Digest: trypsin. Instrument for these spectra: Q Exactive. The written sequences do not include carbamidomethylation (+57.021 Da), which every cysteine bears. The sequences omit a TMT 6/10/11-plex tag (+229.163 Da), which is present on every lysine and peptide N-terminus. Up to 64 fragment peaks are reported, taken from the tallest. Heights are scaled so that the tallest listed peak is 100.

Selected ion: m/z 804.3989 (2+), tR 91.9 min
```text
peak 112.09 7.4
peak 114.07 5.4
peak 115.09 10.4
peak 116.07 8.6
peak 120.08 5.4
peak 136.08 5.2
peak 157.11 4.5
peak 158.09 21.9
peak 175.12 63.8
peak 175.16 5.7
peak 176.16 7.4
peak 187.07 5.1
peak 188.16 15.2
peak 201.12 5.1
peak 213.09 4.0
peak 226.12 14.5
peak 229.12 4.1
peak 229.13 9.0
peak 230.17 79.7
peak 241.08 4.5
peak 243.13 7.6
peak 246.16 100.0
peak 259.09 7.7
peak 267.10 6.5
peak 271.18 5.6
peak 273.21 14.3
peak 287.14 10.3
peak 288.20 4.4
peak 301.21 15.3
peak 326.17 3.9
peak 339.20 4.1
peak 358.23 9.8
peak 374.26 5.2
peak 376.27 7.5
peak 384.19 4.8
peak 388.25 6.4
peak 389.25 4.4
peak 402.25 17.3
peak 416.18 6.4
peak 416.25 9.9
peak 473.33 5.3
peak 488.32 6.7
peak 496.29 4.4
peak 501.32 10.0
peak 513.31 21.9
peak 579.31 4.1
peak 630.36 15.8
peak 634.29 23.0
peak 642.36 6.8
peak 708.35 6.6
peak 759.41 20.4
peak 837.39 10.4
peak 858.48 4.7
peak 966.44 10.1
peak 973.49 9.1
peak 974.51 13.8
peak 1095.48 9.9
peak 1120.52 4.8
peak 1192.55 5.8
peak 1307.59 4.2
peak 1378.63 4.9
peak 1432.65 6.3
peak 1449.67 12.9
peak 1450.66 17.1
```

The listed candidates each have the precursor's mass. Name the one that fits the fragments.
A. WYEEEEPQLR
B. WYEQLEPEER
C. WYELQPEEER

WYEEEEPQLR, listed as A.

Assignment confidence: confident, 99%
Matched peaks: y1 at 175.12, y2 at 288.20, y4 at 513.31, y5 at 642.36, b1 at 416.25, b2 at 579.31, b3 at 708.35, b4 at 837.39, b5 at 966.44, b6 at 1095.48, y1-H2O at 157.11, y1-NH3 at 158.09, y2-NH3 at 271.18, y4-NH3 at 496.29, a1 at 388.25, internal PQL at 339.20, immonium R-NH3 at 112.09, immonium Y at 136.08, cleaved tag at 230.17